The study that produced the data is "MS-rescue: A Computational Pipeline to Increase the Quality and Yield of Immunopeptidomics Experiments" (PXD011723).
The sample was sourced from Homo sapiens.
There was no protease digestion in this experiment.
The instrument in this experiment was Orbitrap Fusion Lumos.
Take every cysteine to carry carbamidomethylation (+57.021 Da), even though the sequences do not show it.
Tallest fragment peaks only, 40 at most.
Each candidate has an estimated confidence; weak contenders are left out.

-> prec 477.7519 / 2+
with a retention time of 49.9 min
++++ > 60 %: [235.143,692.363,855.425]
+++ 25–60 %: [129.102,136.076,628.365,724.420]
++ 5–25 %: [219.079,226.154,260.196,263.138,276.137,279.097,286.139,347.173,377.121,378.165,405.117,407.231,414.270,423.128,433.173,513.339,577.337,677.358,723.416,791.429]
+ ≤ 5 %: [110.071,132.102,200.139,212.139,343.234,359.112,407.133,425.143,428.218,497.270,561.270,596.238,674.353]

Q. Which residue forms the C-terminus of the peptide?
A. Leucine or isoleucine (L/I).

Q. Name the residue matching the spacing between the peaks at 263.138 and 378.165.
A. Gap of 115.027 observed, consistent with residue mass 115.027 for aspartate (D).

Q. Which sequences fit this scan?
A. VYDVAM[Oxidation]KL, probability 0.99

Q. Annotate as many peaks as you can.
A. 692.363: y6; 235.143: a2; 855.425: y7; 136.076: imm. Y; 628.365: y6-CH4SO; 577.337: y5; 263.138: b2; 378.165: b3; 791.429: y7-CH4SO; 260.196: y2; 407.231: y3; 286.139: int DVA; 276.137: int M[Oxidation]K; 433.173: int DVAM[Oxidation]; 513.339: y5-CH4SO; 347.173: int AM[Oxidation]K; 279.097: int YD; 219.079: int AM[Oxidation]; 414.270: y4-CH4SO; 428.218: y7++; 343.234: y3-CH4SO; 674.353: y6-H2O; 132.102: y1